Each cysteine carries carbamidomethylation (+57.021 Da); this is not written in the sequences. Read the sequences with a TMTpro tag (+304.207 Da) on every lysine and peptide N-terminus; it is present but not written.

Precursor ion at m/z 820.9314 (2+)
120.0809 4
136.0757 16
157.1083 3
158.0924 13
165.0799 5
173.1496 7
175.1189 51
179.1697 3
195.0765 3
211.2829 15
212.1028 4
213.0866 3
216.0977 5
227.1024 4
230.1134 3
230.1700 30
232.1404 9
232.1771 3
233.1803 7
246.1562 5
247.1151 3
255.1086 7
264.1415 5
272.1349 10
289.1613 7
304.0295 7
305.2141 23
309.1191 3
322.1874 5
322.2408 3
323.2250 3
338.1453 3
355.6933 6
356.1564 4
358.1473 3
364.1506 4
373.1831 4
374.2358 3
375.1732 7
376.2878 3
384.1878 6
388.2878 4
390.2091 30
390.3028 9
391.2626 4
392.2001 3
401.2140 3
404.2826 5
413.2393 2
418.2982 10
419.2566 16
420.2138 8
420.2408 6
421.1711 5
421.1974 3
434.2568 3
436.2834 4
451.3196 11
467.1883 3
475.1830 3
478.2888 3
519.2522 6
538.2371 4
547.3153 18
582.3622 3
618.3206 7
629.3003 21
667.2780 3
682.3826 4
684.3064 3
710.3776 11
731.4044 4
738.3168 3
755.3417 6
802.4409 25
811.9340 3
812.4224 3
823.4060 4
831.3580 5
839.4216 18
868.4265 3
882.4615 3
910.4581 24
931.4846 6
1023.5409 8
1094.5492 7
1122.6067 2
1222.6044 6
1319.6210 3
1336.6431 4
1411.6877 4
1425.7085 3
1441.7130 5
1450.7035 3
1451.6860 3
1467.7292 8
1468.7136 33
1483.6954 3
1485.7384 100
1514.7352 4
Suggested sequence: NQYEALVETNR 0.99
Modified residues: only the fixed ones | Theoretical neutral mass: 1639.8490 Da | Precursor mass error: -0.5 ppm | Bond coverage: 10 of 10
Identified fragments:
175.1189,y1
289.1613,y2
390.2091,y3
519.2522,y4
618.3206,y5
731.4044,y6
802.4409,y7
931.4846,y8
1094.5492,y9
1222.6044,y10
419.2566,b1
547.3153,b2
710.3776,b3
839.4216,b4
910.4581,b5
1023.5409,b6
1122.6067,b7
157.1083,y1-H2O
158.0924,y1-NH3
272.1349,y2-NH3
373.1831,y3-NH3
391.2626,a1
682.3826,a3
882.4615,a5
812.4224,p-NH3²⁺
364.1506,int(YEA)
413.2393,int(EALV)
421.1711,int(QYE)
136.0757,immonium Y
305.2141,whole tag

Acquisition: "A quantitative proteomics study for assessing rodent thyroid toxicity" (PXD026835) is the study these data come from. The biological material was derived from Rattus norvegicus. For digestion, trypsin was used. Instrument: Q Exactive HF; fragmentation: HCD.